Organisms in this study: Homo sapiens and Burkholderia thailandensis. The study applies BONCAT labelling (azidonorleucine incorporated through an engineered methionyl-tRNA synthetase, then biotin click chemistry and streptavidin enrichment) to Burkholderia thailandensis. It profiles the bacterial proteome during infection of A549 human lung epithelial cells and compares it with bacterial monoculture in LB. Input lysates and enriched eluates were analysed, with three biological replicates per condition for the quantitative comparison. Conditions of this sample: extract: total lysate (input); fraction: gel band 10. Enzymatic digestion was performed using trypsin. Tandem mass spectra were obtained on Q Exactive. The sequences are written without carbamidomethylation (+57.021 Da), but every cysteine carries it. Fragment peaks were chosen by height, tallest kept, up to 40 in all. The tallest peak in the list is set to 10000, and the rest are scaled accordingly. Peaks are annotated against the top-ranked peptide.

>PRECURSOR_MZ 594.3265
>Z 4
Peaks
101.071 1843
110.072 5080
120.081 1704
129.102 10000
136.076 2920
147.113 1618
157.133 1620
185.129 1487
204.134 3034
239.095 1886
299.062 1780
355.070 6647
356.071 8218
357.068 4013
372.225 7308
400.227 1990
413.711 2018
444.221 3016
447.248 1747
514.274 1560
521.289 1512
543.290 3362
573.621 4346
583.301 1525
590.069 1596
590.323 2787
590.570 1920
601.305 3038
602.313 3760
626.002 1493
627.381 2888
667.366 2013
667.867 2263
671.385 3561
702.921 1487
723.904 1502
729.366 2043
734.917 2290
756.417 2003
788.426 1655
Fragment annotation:
101.071: imm(Q)
110.072: imm(H)
129.102: y1-H2O
147.113: y1
204.134: y2
372.225: y4
400.227: b7 2+
444.221: b4
447.248: y9 2+
521.289: b9 2+
543.290: b5
583.301: b15 3+
590.069: prec-NH3 4+
590.323: prec-NH3 4+ 13C
590.570: prec-NH3 4+ 13C2
602.313: b16 3+
627.381: y7
667.366: y13 2+
667.867: y13 2+ 13C
671.385: b6
723.904: y14 2+
756.417: y8
788.426: y15 2+
Best candidate: TRGEVKQELIQAQHEGVVPAGK
Chance of being right: 99%
PTMs: none
Molecular formula: C102H172N32O33
Monoisotopic mass: 2373.2765 Da
Precursor mass error: +0.2 ppm
Intensity explained: 58%
Bonds covered: 13 of 21
Protein: DUF4148 domain-containing protein (C7S16_4236, A0AAW9CM06)
Location: 30-51
Organism: Burkholderia thailandensis
Precursor neutral mass: 2373.277 Da
Order taken from the database: T1-E4, I10-Q13, P19-A20